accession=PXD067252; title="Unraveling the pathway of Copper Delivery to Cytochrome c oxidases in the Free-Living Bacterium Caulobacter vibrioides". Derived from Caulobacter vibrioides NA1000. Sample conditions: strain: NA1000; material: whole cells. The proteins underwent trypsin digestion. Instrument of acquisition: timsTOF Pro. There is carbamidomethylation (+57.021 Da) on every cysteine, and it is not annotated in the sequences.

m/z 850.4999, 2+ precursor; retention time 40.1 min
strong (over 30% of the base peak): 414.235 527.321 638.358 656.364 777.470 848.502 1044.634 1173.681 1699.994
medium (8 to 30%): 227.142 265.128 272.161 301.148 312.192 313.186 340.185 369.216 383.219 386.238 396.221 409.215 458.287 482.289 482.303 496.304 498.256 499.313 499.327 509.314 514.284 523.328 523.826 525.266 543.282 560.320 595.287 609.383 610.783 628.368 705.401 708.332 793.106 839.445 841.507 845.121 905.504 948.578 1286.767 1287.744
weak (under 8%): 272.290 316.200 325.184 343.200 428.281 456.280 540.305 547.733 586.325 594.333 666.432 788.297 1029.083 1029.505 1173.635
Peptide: AATGLLEPVAPALLAHR (0.99)
Mods: none | Precursor error: +4.2 ppm | Protein match: 3-deoxy-D-manno-octulosonic acid transferase (CCNA_00304, A0A0H3C6H2) | Taxon: Caulobacter vibrioides | Order not fixed by the main ion series: A1-G4, P8-V9, P11-A12, A15-R17
Fragment matches:
| m/z | ion |
|---|---|
| 272.161 | int TGL |
| 301.148 | b4 |
| 340.185 | int LEP |
| 343.200 | int ATGL |
| 383.219 | y3 |
| 386.238 | a5 |
| 396.221 | b5-H2O |
| 414.235 | b5 |
| 496.304 | y4 |
| 499.327 | a6 |
| 509.314 | b6-H2O |
| 527.321 | b6 |
| 609.383 | y5 |
| 628.368 | a7 |
| 638.358 | b7-H2O |
| 656.364 | b7 |
| 777.470 | y7 |
| 841.507 | precursor-H2O++ |
| 848.502 | y8 |
| 905.504 | b10-H2O |
| 1044.634 | y10 |
| 1173.681 | y11 |
| 1286.767 | y12 |
| 1699.994 | precursor |